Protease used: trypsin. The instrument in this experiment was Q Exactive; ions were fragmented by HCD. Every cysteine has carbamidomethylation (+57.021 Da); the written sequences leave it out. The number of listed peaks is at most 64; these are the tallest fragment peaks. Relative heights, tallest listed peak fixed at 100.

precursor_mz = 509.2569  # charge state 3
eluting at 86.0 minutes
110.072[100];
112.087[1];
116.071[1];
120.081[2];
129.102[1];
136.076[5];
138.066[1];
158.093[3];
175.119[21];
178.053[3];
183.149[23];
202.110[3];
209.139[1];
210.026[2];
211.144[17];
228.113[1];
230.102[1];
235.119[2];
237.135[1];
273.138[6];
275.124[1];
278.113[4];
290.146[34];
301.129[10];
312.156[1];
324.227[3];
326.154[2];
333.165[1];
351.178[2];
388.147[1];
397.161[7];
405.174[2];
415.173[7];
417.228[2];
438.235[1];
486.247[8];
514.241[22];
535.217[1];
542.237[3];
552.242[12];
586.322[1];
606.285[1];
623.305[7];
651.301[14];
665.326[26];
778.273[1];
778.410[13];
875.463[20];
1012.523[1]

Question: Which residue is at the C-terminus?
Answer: Arginine (R).

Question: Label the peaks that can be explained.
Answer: 175.12 -> y1; 290.15 -> y2; 405.17 -> y3; 552.24 -> y4; 665.33 -> y5; 333.17 -> y5^2; 778.41 -> y6; 875.46 -> y7; 438.24 -> y7^2; 1012.52 -> y8; 301.13 -> b2; 415.17 -> b3; 514.24 -> b4; 651.30 -> b5; 326.15 -> b5^2; 158.09 -> y1-17; 388.15 -> y3-17; 535.22 -> y4-17; 397.16 -> b3-18; 273.14 -> a2; 486.25 -> a4; 623.31 -> a5; 183.15 -> internal PL-28; 209.14 -> internal VH-28; 211.14 -> internal PL; 235.12 -> internal HP; 237.14 -> internal VH; 278.11 -> internal YN; 324.23 -> internal PLI; 351.18 -> internal NVH; 586.32 -> internal PLIFD; 110.07 -> immonium H; 112.09 -> immonium R-17; 120.08 -> immonium F; 136.08 -> immonium Y

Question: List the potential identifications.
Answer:
1. HYNVHPLIFDDR, probability 0.99

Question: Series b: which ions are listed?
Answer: b2, b3, b4 and b5.

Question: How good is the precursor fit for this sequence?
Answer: Calculated m/z: 509.2564; error: +1.0 ppm.